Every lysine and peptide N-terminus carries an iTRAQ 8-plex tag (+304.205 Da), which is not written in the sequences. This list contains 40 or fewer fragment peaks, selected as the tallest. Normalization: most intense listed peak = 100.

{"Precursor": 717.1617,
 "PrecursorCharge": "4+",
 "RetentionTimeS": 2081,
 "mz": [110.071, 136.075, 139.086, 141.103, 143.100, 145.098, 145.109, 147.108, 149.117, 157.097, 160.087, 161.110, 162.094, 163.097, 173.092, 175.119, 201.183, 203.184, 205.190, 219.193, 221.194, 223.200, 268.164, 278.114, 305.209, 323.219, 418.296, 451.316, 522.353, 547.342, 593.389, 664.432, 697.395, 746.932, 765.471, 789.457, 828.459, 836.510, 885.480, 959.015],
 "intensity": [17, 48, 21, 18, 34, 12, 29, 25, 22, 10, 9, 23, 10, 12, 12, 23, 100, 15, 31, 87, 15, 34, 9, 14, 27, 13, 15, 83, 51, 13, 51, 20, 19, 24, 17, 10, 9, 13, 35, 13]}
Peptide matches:
* AKDVNQEVYNFLATAAAK, 99%
Elemental formula: C108[13C]21H209N32[15N]3O37 | Explained intensity: 39% | Backbone bonds with an ion: 11 of 17 | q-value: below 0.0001 | Protein: Aconitate hydratase, mitochondrial (A0A3Q1EXI7) | Protein's organism: Acanthochromis polyacanthus | Measured neutral mass: 2864.618 Da | Residues whose order the peaks leave open: A1-E7
Labelled peaks: Y immonium 136.075, cleaved tag 305.209, y1 451.316, y2 522.353, y3 593.389, y4 664.432, b7^2 697.395, b8^2 746.932, y5 765.471, b9^2 828.459, y6 836.510, b10^2 885.480, b11^2 959.015

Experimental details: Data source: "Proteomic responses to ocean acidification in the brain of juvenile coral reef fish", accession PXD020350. The sample originates from Acanthochromis polyacanthus. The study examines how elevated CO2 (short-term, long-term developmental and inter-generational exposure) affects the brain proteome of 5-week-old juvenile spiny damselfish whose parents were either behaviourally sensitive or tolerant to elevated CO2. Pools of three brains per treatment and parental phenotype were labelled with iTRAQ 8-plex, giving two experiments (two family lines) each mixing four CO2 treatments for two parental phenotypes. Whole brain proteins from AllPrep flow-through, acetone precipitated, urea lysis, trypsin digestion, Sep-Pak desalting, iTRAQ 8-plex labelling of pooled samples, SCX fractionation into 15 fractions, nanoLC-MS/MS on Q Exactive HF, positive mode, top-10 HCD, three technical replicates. Sample details: material: whole brain; time: juvenile, 5 weeks old; extract: protein, tryptic peptides, SCX fractionated; mixed channels: control and elevated CO2 (short-term, long-term, inter-generational) for sensitive and tolerant parental phenotypes. The digesting enzyme was trypsin. The mass spectrometer was Q Exactive HF.